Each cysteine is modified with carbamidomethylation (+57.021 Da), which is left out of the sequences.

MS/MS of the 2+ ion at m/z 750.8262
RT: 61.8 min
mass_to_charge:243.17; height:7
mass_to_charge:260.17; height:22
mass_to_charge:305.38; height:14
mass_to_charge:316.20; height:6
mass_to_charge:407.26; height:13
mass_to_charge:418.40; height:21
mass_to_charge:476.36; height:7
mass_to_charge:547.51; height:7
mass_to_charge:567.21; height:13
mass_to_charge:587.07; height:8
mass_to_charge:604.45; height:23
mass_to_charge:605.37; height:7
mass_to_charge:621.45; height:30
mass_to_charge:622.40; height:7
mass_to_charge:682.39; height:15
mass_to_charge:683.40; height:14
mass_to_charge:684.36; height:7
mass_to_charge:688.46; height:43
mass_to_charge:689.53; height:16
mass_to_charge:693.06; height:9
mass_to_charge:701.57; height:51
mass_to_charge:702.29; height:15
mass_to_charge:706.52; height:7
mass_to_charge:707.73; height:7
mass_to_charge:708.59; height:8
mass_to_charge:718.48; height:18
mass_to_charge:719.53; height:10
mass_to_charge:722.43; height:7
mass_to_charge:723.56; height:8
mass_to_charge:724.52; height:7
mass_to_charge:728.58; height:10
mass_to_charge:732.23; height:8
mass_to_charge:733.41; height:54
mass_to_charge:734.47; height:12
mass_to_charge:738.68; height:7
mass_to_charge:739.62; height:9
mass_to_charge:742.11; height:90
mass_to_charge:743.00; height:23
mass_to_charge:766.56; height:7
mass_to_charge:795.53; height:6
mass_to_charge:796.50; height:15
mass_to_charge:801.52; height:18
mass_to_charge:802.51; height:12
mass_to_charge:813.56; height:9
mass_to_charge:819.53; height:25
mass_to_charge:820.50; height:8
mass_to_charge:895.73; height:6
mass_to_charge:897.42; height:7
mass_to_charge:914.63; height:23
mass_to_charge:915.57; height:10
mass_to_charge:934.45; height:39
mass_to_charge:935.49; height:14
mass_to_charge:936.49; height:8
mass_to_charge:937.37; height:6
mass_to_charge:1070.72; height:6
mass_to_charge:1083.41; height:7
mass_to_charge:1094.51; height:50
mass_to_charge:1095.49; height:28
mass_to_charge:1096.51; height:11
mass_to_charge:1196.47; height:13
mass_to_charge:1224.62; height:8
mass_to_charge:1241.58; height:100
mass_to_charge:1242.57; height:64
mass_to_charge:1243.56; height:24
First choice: VCFCDTNGELGTK, probability 0.99
Modified residues: only the fixed ones; Calculated mass: 1499.6385 Da; Precursor error: -0.4 ppm; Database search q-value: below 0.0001
Peaks accounted for: {"y3": 305.38, "y4": 418.40, "y5": 547.51, "y6": 604.45, "y7": 718.48, "y8": 819.53, "y9": 934.45, "y10": 1094.51, "y11": 1241.58, "y11(2+)": 621.45, "y12(2+)": 701.57, "b2": 260.17, "b3": 407.26, "b4": 567.21, "b5": 682.39, "b7": 897.42, "b9": 1083.41, "b10": 1196.47, "y8-H2O": 801.52, "y11-NH3": 1224.62, "b2-NH3": 243.17, "p-H2O(2+)": 742.11, "y6+i": 605.37, "y7+i": 719.53, "y8+i": 820.50, "y9+i": 935.49, "y10+i": 1095.49, "y11+i": 1242.57}

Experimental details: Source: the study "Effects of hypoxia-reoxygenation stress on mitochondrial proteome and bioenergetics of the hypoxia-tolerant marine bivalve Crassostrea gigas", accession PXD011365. Derived from Magallana gigas. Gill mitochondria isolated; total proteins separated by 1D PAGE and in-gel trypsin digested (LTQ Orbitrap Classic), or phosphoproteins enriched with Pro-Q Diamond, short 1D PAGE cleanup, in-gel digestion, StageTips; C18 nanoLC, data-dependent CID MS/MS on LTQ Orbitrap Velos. The protease here was trypsin. Spectra were acquired by CID fragmentation. MS2 resolution: low (0.5 m/z tolerance).